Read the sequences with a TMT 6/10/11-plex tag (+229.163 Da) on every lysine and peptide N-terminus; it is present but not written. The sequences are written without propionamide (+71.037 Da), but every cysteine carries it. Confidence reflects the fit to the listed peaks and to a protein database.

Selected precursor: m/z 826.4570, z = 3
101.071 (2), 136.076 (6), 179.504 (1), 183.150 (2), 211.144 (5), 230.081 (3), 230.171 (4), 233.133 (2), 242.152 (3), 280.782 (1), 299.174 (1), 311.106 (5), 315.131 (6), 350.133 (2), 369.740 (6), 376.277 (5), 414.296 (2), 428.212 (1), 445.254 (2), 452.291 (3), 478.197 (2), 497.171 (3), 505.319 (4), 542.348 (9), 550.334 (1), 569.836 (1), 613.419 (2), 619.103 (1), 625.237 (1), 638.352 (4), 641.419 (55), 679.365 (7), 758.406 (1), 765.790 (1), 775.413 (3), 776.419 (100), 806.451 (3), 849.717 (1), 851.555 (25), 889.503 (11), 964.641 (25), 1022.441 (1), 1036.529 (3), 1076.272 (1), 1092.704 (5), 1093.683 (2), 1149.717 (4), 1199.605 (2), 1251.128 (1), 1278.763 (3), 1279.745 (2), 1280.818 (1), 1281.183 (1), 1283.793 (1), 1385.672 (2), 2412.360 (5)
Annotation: 376.277 y(1), 505.319 y(2), 679.365 y(3), 776.419 y(4), 889.503 y(5), 445.254 y(5) 2+, 1036.529 y(6), 1199.605 y(7), 1385.672 y(9), 414.296 b(2), 542.348 b(4), 641.419 b(5), 851.555 b(7), 964.641 b(8), 1092.704 b(9), 1149.717 b(10), 1278.763 b(11), 758.406 y(4)-H2O, 183.150 internal-PL-CO, 211.144 internal-PL, 242.152 internal-IQ, 299.174 internal-IQG, 311.106 internal-YM[Oxidation], 315.131 internal-QGE, 350.133 internal-GEY, 428.212 internal-IQGE, 478.197 internal-QGEY, 497.171 internal-GEYM[Oxidation], 638.352 internal-PLIQGE, 101.071 imm(Q), 136.076 imm(Y), 230.171 tag ion
Interpretation: AIGAVPLIQGEYM[Oxidation]IPCEK (prob. 0.99)
Mods: oxidation on M13
Elemental formula: C106[13C]8H187N23[15N]2O31S2
Calculated mass: 2476.3475 Da
Intensity explained: 87%
Measured neutral mass: 2476.349 Da

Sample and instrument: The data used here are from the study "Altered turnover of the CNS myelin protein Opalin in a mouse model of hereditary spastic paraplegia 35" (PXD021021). The sample derives from Mus musculus. Proteolysis: trypsin. The peptides were measured on LTQ Orbitrap Velos. Note that fragments of known charge are reported as if singly charged.